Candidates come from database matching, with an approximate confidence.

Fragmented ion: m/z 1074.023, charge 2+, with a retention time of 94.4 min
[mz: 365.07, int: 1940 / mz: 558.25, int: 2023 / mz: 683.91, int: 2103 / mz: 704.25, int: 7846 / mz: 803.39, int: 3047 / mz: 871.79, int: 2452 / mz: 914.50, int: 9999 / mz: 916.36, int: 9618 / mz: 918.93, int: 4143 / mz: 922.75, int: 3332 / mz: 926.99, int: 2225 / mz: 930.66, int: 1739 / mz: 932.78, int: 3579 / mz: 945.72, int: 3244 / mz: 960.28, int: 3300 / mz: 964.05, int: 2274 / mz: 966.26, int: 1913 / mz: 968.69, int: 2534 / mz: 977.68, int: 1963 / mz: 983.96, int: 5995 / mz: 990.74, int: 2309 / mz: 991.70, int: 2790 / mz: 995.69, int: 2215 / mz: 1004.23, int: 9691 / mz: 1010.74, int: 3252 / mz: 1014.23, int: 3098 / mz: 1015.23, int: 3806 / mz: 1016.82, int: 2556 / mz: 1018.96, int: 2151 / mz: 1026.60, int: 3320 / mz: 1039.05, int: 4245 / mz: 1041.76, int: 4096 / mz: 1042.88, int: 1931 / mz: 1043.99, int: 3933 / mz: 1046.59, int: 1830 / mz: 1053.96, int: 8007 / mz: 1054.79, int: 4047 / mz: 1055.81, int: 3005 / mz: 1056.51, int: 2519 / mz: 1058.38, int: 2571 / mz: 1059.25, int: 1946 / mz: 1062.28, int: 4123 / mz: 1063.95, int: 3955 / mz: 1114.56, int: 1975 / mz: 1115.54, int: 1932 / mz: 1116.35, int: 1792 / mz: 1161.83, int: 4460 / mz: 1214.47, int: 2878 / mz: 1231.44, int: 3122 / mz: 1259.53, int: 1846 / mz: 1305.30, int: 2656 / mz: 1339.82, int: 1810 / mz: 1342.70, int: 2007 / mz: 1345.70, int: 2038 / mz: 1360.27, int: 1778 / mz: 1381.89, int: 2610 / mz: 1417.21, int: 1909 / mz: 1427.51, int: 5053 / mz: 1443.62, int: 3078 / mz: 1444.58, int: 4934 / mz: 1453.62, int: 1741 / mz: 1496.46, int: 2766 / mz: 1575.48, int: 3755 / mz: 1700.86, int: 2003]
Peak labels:
y12^2 558.25
y8 704.25
y9 803.39
y18^2 914.50
y10 916.36
b9-H2O 1015.23
y12 1114.56
b11-NH3 1214.47
b11 1231.44
y14 1342.70
b13 1443.62
Leading candidate: DGFPSDWNNVVLVGGASN[+0.9840]GIK
Estimated confidence: 80%
Other contenders: -
Measured neutral mass: 2146.031 Da

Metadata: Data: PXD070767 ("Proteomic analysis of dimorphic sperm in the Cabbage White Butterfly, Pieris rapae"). The specimen is from Pieris rapae rapae. Sperm from ejaculatory duct separated by panning in PBS with protease inhibitor, pelleted; tryptic peptides on 50 cm PepMap C18, 240 min gradient, Orbitrap Fusion Lumos DDA positive mode, CID MS2; label-free quantification in Proteome Discoverer 2.4. Sample details: health: wild-caught adult male. The protease here was trypsin. Measured on Orbitrap Fusion Lumos (CID). The fragment scans are low resolution (about ±0.5 m/z).